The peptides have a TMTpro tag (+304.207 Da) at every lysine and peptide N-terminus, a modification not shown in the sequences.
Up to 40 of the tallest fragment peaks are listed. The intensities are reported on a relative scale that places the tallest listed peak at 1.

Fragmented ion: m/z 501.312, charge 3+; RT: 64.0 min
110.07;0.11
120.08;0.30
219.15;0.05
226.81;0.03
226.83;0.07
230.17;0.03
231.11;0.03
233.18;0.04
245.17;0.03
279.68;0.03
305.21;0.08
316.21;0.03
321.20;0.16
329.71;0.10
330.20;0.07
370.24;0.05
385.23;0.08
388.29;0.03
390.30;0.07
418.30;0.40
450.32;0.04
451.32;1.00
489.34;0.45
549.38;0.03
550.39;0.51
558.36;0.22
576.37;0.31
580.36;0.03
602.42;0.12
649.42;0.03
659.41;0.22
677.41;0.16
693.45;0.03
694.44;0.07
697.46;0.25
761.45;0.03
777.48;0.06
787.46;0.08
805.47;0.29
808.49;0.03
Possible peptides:
- LASTQFVK (very strong)
Modified residues: only the fixed ones; Theoretical neutral mass: 1500.9161 Da; Bond coverage: 7 of 7; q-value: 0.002; Neutral mass: 1500.914 Da; Residues whose order the peaks leave open: none
Peak identities: 451.32 is y1 | 550.39 is y2 | 697.46 is y3 | 418.30 is b1 | 489.34 is b2 | 576.37 is b3 | 677.41 is b4 | 805.47 is b5 | 808.49 is y4-NH3 | 558.36 is b3-H2O | 659.41 is b4-H2O | 787.46 is b5-H2O | 390.30 is a1 | 649.42 is a4 | 777.48 is a5 | 120.08 is Imm-F | 305.21 is intact tag

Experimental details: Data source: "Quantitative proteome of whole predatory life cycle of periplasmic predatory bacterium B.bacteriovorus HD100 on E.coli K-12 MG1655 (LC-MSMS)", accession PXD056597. Sample from Bdellovibrio bacteriovorus HD100. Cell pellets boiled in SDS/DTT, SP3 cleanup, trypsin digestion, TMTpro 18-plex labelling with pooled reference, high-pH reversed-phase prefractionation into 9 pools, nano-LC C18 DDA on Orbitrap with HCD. The sample: strain: HD100 and K-12 MG1655; material: cell pellet; genotype: wild type; medium: Ca/HEPES buffer. Enzymatic digestion was performed using trypsin. Analysis was carried out on Orbitrap Fusion Lumos.